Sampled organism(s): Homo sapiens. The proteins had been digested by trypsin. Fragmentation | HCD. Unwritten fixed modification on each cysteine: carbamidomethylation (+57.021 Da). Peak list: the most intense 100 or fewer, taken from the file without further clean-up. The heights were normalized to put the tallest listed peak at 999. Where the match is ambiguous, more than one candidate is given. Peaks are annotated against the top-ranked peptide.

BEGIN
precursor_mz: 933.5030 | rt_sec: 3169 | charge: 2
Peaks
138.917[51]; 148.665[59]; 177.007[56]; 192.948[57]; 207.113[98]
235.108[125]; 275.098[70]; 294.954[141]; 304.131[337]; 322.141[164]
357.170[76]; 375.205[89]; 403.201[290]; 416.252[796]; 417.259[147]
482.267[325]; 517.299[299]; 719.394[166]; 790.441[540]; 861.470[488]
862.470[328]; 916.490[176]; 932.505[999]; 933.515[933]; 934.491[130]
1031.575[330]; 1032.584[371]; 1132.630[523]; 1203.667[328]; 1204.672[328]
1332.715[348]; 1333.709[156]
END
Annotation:
207.113,a2+
235.108,b2+
304.131,b3-H2O+
322.141,b3+
403.201,b4-H2O+
416.252,y4+
417.259,y4+ 13C
517.299,y5+
719.394,y7+
790.441,y8+
861.470,y9+
862.470,y9+ 13C
1031.575,y11+
1032.584,y11+ 13C
1132.630,y12+
1203.667,y13+
1204.672,y13+ 13C
1332.715,y14+
1333.709,y14+ 13C
Ranked matches: {"AYSVLQ[Deamidated]ATVAAATTTPTAK": "99%"}
Chemical formula: C82H136N20O29 | Share of listed intensity explained: 66% | Bonds covered: 11 of 18 | Source protein: Protein Smaug homolog 2 (SAMD4B, Q5PRF9) | Protein positions: 393-411 | Precursor neutral mass: 1864.991 Da